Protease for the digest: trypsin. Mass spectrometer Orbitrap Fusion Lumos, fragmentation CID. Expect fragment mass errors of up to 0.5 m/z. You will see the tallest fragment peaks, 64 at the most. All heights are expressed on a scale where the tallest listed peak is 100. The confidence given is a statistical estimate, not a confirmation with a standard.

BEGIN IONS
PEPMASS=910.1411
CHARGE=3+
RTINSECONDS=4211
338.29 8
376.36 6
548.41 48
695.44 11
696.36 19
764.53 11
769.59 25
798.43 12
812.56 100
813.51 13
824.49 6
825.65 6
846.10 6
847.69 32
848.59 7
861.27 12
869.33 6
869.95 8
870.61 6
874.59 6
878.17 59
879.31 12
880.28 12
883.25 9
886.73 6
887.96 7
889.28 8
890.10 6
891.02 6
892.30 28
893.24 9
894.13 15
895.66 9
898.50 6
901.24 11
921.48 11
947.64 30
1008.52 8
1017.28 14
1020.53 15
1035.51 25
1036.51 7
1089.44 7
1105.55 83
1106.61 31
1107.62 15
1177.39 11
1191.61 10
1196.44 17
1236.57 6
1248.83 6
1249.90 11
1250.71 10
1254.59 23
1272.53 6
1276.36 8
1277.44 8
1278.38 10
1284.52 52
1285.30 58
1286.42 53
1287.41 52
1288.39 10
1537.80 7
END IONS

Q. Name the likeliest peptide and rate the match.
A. (tmtpro)-AC(cam)C(cam)PLEGVK(tmtpro)PSPQQTEYR (0.99)

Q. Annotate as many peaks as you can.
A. 338.29 (y(2)), 376.36 (b(1)), 696.36 (y(5) or b(3)), 769.59 (y(10)²⁺), 812.56 (b(9)²⁺), 824.49 (y(6)), 847.69 (y(12)²⁺), 861.27 (b(10)²⁺), 895.66 (b(11)-H2O²⁺), 921.48 (y(7)), 1017.28 (y(15)²⁺ or b(13)²⁺), 1035.51 (b(6)), 1036.51 (b(6)+i), 1105.55 (y(9)), 1106.61 (y(9)+i), 1177.39 (y(17)²⁺), 1191.61 (b(8)), 1196.44 (b(16)²⁺), 1537.80 (y(10))

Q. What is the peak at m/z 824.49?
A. m/z: 824.49 | Ion: y(6) | Description: the last 6 residues (QQTEYR), charge 1+

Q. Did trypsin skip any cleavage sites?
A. No, none.